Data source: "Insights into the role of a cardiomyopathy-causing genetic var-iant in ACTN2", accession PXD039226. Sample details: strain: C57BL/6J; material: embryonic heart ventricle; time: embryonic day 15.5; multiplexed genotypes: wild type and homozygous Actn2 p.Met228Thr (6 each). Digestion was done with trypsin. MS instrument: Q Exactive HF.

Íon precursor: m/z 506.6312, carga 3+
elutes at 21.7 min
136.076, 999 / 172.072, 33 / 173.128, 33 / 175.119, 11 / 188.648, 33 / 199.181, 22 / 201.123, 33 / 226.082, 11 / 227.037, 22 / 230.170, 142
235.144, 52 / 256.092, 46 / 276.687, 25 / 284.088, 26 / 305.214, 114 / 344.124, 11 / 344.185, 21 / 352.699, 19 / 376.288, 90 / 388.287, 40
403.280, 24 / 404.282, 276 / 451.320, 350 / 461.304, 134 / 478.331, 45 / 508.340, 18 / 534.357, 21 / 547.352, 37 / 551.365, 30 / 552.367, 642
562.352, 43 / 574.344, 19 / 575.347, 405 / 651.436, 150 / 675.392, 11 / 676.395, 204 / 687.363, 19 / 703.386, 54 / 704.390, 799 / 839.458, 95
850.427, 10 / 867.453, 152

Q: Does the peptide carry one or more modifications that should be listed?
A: Yes, it carries a TMTpro tag on the N-terminus and a TMTpro tag on K8.

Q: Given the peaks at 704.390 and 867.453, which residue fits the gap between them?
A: The difference is 163.063, which corresponds to tyrosine (Y), residue mass 163.063.

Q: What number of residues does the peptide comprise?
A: Length: 8 residues.

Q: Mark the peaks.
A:
mz,ion
451.320,y1 +K[TMTpro]
552.367,y2 +T
276.687,y2++
651.436,y3 +V
404.282,b1 +[TMTpro]-V
461.304,b2 +G
575.347,b3 +N
704.390,b4 +E
867.453,b5 +Y
534.357,y2-H2O
687.363,b4-NH3
850.427,b5-NH3
376.288,a1
547.352,a3
676.395,a4
839.458,a5
172.072,int. GN
173.128,int. VT-CO
201.123,int. VT
136.076,imm(Y)
305.214,cleaved tag

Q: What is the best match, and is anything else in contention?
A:
  [TMTpro]-VGNEYVTK[TMTpro], probability 99%

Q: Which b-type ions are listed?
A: b1, b2, b3, b4 and b5.